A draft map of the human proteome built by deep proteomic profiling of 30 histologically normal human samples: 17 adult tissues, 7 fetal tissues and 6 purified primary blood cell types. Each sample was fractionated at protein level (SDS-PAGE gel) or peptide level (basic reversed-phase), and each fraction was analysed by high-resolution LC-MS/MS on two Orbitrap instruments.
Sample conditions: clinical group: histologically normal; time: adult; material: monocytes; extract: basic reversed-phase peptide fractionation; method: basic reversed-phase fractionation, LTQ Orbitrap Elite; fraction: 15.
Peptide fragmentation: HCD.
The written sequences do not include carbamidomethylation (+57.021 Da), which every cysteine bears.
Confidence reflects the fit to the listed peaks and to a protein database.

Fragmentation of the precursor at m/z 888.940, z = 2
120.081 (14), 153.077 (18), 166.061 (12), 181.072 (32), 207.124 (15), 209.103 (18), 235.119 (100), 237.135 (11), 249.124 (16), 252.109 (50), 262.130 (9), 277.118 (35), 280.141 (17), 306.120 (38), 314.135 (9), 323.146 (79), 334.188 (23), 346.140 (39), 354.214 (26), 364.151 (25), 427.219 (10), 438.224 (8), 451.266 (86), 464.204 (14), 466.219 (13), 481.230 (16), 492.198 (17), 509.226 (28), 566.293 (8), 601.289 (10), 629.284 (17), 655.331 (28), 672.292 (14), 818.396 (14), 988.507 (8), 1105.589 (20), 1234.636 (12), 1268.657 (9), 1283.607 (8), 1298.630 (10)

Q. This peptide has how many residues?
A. It has 15 residues.

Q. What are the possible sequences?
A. [Carbamyl]-HAAWYPSEILDPHVV - confident, 99%

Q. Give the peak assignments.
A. 354.214 (y3); 451.266 (y4); 566.293 (y5); 1105.589 (y10); 1268.657 (y11); 181.072 (b1); 252.109 (b2); 323.146 (b3); 509.226 (b4); 672.292 (b5); 153.077 (a1); 481.230 (a4); 314.135 (int(PSE)); 334.188 (int(PHV)); 427.219 (int(PSEI)); 655.331 (int(PSEILD))